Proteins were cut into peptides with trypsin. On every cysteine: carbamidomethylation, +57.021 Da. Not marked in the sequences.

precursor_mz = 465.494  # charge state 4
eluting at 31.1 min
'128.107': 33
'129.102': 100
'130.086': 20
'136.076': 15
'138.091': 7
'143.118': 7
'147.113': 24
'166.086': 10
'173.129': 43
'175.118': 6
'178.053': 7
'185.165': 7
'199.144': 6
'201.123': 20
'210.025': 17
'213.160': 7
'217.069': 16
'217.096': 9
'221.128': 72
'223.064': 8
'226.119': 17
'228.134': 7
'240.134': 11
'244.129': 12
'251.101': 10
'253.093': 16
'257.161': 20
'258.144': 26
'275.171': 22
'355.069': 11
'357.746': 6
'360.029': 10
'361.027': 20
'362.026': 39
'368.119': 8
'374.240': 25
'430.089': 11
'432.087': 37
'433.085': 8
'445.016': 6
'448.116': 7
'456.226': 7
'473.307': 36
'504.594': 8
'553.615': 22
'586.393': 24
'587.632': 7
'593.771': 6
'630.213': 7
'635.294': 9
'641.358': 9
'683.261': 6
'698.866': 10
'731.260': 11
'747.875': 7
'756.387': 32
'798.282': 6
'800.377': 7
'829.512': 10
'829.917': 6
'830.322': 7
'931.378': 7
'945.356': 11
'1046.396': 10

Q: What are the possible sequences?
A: VTFDDHDTVDKIVVQK
Posterior probability: 0.99
Other candidates: none found

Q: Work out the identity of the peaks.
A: [(129.102, "y1-18"), (130.086, "y1-17"), (138.091, "y2(2+)"), (147.113, "y1"), (173.129, "a2"), (201.123, "b2"), (257.161, "y2-18"), (258.144, "y2-17"), (275.171, "y2"), (357.746, "y6(2+)"), (368.119, "int(DDH)"), (374.240, "y3"), (473.307, "y4"), (504.594, "y13(3+)"), (553.615, "y14(3+)"), (586.393, "y5"), (641.358, "y11(2+)"), (698.866, "y12(2+)"), (747.875, "y13-17(2+)"), (756.387, "y13(2+)"), (829.512, "y7"), (829.917, "y14(2+)"), (830.322, "b7"), (931.378, "b8")]

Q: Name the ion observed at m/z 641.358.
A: For m/z 641.358, the assignment is y11(2+): the last 11 residues (HDTVDKIVVQK), charge 2+.

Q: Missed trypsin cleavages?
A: 1 altogether: after K11.

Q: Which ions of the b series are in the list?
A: b2, b7 and b8.